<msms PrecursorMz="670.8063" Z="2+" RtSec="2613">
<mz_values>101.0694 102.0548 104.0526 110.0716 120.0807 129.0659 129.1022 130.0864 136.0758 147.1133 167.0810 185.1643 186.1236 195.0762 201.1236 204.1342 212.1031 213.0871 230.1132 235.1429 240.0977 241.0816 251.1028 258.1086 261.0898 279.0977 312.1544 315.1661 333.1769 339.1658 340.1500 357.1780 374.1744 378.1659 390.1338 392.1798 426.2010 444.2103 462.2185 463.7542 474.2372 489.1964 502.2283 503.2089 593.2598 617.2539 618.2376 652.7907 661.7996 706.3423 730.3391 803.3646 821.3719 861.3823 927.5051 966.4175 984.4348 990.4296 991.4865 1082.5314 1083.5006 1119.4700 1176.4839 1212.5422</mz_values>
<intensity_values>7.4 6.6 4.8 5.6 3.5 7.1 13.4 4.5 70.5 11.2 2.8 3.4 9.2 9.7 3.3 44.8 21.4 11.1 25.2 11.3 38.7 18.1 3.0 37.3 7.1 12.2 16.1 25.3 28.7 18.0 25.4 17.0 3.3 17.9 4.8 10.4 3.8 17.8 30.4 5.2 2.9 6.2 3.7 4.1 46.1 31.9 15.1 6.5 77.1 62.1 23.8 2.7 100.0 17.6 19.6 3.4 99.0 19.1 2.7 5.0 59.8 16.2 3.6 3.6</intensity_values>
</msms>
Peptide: QEVYDLMEEGK
Confidence: secure
Elemental formula: C57H89N13O22S
Calculated monoisotopic mass: 1339.5966 Da
Bond coverage: 10 of 10
Neutral mass: 1339.598 Da
Specificity: one end was not made by the enzyme
Stretches of unproven order: none
Ions assigned:
101.0694  a1
102.0548  imm E
104.0526  imm M
129.1022  y1-H2O
130.0864  y1-NH3
136.0758  imm Y
147.1133  y1
186.1236  y2-H2O
204.1342  y2
230.1132  a2
240.0977  b2-H2O
241.0816  b2-NH3
251.1028  int(YD-CO)
258.1086  b2
261.0898  int(ME)
279.0977  int(YD)
315.1661  y3-H2O
333.1769  y3
339.1658  b3-H2O
340.1500  b3-NH3
357.1780  b3
374.1744  int(LME)
378.1659  int(VYD)
390.1338  int(MEE)
392.1798  int(EVY)
444.2103  y4-H2O
462.2185  y4
502.2283  b4-H2O
503.2089  b4-NH3
593.2598  y5
617.2539  b5-H2O
618.2376  b5-NH3
661.7996  precursor-H2O++
706.3423  y6
730.3391  b6-H2O
803.3646  y7-H2O
821.3719  y7
861.3823  b7-H2O
966.4175  y8-H2O
984.4348  y8
990.4296  b8-H2O
1083.5006  y9
1119.4700  b9-H2O
1176.4839  b10-H2O
1212.5422  y10

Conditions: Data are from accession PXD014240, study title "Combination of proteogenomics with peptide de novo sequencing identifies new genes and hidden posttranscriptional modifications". Source organism: Sordaria macrospora. Conditions of this sample: strain: R19027 (wild type); genotype: wild type; genome: PRJNA391581; material: mycelium; time: 7 days; medium: BMM liquid medium; method: trypsin digestion, pH 8. The protein sample was treated with trypsin for digestion.